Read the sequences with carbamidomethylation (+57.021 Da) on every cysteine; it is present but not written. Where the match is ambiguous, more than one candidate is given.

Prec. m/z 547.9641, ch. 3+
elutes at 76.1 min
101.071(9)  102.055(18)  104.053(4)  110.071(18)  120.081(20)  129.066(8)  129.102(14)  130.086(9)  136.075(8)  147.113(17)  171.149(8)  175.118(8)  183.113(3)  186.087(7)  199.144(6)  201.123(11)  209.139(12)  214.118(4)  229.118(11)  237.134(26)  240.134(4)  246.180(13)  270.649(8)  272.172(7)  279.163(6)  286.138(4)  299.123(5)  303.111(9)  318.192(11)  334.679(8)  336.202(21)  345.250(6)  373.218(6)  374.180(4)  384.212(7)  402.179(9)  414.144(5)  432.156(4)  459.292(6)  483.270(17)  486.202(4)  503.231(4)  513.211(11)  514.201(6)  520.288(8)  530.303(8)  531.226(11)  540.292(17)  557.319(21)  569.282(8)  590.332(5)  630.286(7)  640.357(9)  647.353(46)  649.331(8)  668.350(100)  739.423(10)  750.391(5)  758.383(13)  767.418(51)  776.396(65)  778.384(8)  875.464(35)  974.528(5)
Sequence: HVVFGQVVEGMNVVK
Est. probability: 0.99
Modified residues: none
Precursor mass error: -0.2 ppm
Share of listed intensity explained: 80%
Backbone bonds with an ion: 13 of 14
Protein's organism: Marchantia polymorpha
Observed mass: 1640.870 Da
Residues whose order the peaks leave open: H1-V2
Peak identities:
imm(Q) 101.071
imm(E) 102.055
imm(M) 104.053
imm(H) 110.071
imm(F) 120.081
y1-H2O 129.102
y1-NH3 130.086
y1 147.113
int. VV-CO 171.149
int. GQ 186.087
int. VV 199.144
int. VE-CO 201.123
a2 209.139
int. NV 214.118
int. VE 229.118
b2 237.134
y2 246.180
b5^2 270.649
int. VEG 286.138
int. GMN 303.111
b3-H2O 318.192
b6^2 334.679
b3 336.202
y3 345.250
b7^2 384.212
int. GMNV 402.179
int. EGMN 432.156
y4 459.292
b4 483.270
b5 540.292
y5 590.332
a6 640.357
y6 647.353
b6 668.350
a7 739.423
b7-NH3 750.391
y7-H2O 758.383
b7 767.418
y7 776.396
y8 875.464
y9 974.528

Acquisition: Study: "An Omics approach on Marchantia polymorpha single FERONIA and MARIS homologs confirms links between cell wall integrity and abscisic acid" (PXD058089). Source species: Marchantia polymorpha. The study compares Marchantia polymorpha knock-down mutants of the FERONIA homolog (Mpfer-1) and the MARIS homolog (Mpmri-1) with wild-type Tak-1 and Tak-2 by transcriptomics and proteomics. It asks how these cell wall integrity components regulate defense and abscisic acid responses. Digest: trypsin. Mass spectrometer Q Exactive Plus, fragmentation HCD.